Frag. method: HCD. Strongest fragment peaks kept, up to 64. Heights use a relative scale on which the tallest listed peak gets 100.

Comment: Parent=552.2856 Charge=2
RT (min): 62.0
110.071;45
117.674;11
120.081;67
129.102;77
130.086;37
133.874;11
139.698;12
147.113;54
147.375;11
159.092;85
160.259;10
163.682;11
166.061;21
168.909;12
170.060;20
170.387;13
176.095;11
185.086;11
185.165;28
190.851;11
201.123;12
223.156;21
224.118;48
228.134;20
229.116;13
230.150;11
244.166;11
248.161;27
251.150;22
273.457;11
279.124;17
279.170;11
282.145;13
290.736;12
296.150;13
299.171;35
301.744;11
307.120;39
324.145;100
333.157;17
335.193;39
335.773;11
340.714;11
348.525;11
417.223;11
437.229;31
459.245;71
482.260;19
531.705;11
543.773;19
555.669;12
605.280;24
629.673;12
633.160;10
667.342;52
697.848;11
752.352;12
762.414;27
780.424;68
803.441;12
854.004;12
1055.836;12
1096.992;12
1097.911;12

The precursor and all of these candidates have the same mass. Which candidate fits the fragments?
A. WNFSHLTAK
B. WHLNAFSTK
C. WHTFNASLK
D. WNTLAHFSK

(B)
Matches (b and y ions) = 3 for A, 9 for B, 4 for C and 3 for D.

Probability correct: 0.99
Fragment annotation: y1 (147.113), y2 (248.161), y3 (335.193), y4 (482.260), y6 (667.342), y7 (780.424), y8++ (459.245), b2 (324.145), b3 (437.229), y1-H2O (129.102), y1-NH3 (130.086), y2-H2O (230.150), y7-H2O (762.414), b5-NH3 (605.280), b6-NH3 (752.352), a2 (296.150), p-NH3++ (543.773), int. HL-CO (223.156), int. LN (228.134), int. HL (251.150), int. LNA (299.171), int. NAF (333.157), immonium H (110.071), immonium F (120.081), immonium W (159.092)